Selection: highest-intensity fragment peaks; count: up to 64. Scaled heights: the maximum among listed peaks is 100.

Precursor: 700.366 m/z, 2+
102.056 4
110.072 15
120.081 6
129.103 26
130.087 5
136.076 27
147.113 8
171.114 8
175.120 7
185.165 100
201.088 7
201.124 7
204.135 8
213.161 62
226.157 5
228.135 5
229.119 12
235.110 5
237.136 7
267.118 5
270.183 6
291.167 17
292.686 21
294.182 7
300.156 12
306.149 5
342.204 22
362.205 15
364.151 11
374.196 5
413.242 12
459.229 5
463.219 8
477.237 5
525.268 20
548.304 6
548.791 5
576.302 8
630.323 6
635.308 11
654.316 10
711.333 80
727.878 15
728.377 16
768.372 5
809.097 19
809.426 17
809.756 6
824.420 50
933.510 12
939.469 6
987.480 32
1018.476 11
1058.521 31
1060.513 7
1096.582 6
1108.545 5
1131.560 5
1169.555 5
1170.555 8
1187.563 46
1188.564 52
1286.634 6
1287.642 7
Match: IVEAYIGEYASGK, 90%
Modified residues: none
Elemental formula: C64H98N14O21
Monoisotopic mass: 1398.7031 Da
Share of listed intensity explained: 74%
Cleavages seen: 12 of 12
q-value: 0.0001
Residues the ladder does not order: none
Peak identities: imm E at 102.06, y1-H2O+ at 129.10, y1-NH3+ at 130.09, imm Y at 136.08, y1+ at 147.11, internal IG at 171.11, a2+ at 185.17, internal EA at 201.09, internal VE-CO at 201.12, y2+ at 204.14, b2+ at 213.16, internal VE at 229.12, internal AY at 235.11, y3+ at 291.17, internal VEA at 300.16, b3+ at 342.20, y4+ at 362.21, internal EAY at 364.15, b4+ at 413.24, internal VEAY at 463.22, internal EAYI at 477.24, y5+ at 525.27, b5+ at 576.30, y12-NH3++ at 635.31, y6+ at 654.32, y7+ at 711.33, y8+ at 824.42, y9+ at 987.48, y10+ at 1058.52, y11-H2O+ at 1169.56, y11+ at 1187.56, y11+ 13C at 1188.56, y12+ at 1286.63, y12+ 13C at 1287.64

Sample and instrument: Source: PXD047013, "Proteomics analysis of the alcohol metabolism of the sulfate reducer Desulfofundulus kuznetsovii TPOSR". Source species: Desulfofundulus sp. TPOSR. Cell pellets sonicated in Tris-HCl, reduced (DTT), denatured (urea), alkylated (acrylamide), protein aggregation capture on magnetic beads, trypsin digestion, C8 cleanup; nanoLC C18 50 min gradient, Orbitrap Exploris 480 MS/MS, label-free quantification. Protease for the digest: trypsin. The measurements used Orbitrap Exploris 480 as the mass spectrometer and HCD for fragmentation.